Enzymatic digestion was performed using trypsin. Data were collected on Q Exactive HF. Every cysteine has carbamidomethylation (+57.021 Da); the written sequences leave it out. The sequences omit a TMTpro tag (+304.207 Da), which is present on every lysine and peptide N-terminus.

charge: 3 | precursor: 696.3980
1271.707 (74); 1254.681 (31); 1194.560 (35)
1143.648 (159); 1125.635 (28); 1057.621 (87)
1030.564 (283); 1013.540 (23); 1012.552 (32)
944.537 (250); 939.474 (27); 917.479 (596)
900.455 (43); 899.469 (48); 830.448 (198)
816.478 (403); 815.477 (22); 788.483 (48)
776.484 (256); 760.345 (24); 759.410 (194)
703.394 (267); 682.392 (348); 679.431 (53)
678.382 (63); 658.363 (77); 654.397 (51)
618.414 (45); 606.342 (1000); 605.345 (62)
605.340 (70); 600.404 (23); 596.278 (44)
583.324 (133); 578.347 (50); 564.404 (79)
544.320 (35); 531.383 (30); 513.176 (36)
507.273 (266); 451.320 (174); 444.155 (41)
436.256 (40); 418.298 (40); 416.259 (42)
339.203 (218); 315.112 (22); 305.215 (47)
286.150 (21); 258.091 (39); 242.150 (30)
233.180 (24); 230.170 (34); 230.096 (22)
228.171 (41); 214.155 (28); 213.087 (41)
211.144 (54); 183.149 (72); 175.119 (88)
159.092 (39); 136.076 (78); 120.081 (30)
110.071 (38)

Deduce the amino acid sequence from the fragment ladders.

Taking the precursor at m/z 696.3980 with its charge of 3+, we get a neutral mass of 2086.172 Da.

Take water plus a proton (19.018) as the start and read the y series from the C-terminus:
y1 175.119: +156.101 = R
y3 416.259: +241.140 = a gap, perhaps L/I + Q
y4 544.320: +128.061 = Q
y5 658.363: +114.043 = N
y6 759.410: +101.047 = T
y7 830.448: +71.038 = A
y8 917.479: +87.031 = S
y9 1030.564: +113.085 = L/I
y10 1143.648: +113.084 = L/I
y11 1271.707: +128.059 = Q
What is left from the last y ion to MH+: 815.47 = an open gap

b ladder, starting at 1.007 for a proton, read from the N-terminus:
b2 507.273: +506.266 = a gap, perhaps A + M, or D + S, after taking off the terminal +304.21
b3 606.342: +99.069 = V
b4 703.394: +97.052 = P
b5 816.478: +113.084 = L/I
b6 944.537: +128.059 = Q
b7 1057.621: +113.084 = L/I

So far the sequence reads [506.266]VPLQLLSATNQ[241.140]R, with masses in place of the unread parts. L stands for leucine or isoleucine, which have the same mass.

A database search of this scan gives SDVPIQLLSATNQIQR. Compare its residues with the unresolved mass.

(tmtpro)-SD weighs 506.266, for the gap of 506.266.
IQ weighs 241.143, for the gap of 241.140.
Total: 2086.171 Da calculated, 2086.172 Da from the precursor.

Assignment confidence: 0.99
Fragment annotation:
175.12 → y1
183.15 → internal-PI-CO
211.14 → internal-PI
214.16 → internal-IQ-CO
242.15 → internal-IQ
286.15 → y2-NH3
305.22 → tag ion
339.20 → internal-PIQ
416.26 → y3
507.27 → b2
544.32 → y4
578.35 → a3
606.34 → b3
658.36 → y5
703.39 → b4
759.41 → y6
788.48 → a5
816.48 → b5
830.45 → y7
899.47 → y8-H2O
900.46 → y8-NH3
917.48 → y8
944.54 → b6
1012.55 → y9-H2O
1013.54 → y9-NH3
1030.56 → y9
1057.62 → b7
1125.64 → y10-H2O
1143.65 → y10
1254.68 → y11-NH3
1271.71 → y11